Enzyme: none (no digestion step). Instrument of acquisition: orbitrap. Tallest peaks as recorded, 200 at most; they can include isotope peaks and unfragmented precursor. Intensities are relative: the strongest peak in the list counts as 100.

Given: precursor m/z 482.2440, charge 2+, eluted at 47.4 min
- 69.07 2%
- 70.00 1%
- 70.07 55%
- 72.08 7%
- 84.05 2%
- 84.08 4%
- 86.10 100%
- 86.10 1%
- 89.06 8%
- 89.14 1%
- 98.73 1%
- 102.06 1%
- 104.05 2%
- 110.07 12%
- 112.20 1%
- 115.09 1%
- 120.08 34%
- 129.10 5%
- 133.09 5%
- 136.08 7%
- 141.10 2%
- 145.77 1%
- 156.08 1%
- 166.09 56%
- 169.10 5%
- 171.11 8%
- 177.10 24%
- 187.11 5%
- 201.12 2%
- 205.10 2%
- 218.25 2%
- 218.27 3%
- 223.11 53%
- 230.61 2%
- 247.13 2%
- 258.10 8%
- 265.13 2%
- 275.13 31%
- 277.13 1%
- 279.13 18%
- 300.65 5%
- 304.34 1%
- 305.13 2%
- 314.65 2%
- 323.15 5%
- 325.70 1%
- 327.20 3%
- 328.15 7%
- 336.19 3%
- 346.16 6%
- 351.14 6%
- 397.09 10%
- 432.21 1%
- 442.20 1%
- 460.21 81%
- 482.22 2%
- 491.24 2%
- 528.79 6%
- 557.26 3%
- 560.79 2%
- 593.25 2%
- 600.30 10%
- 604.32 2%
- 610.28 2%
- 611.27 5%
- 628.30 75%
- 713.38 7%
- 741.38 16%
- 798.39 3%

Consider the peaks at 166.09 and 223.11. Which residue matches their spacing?
The observed gap, 57.02, agrees with the residue mass of glycine (G), 57.02.

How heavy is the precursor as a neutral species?
(m/z − 1.00728) × 2 = 962.473 Da.

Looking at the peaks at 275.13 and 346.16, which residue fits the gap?
Gap: 71.03 | Match: alanine (A) | Residue mass: 71.04

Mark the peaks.
y1 +F at 166.09 | y2 +G at 223.11 | y3 +I at 336.19 | b2 +HH at 275.13 | b3 +A at 346.16 | b4 +N at 460.21 | b4++ at 230.61 | b5 +P at 557.26 | b5++ at 279.13 | b6 +A at 628.30 | b6++ at 314.65 | b7 +I at 741.38 | y2-H2O at 205.10 | b3-H2O at 328.15 | b4-H2O at 442.20 | b6-H2O at 610.28 | b6-NH3 at 611.27 | a2 at 247.13 | a4 at 432.21 | a6 at 600.30 | a7 at 713.38 | int PA-CO at 141.10 | int PA at 169.10 | int IG at 171.11 | int HAN at 323.15 | immonium P at 70.07 | immonium L/I at 86.10 | immonium H at 110.07 | immonium F at 120.08

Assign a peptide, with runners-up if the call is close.
HHANPAIGF, 0.99

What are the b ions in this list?
b2, b3, b4, b5, b6 and b7.

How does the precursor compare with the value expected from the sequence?
Expected m/z 482.2434; deviation +1.2 ppm.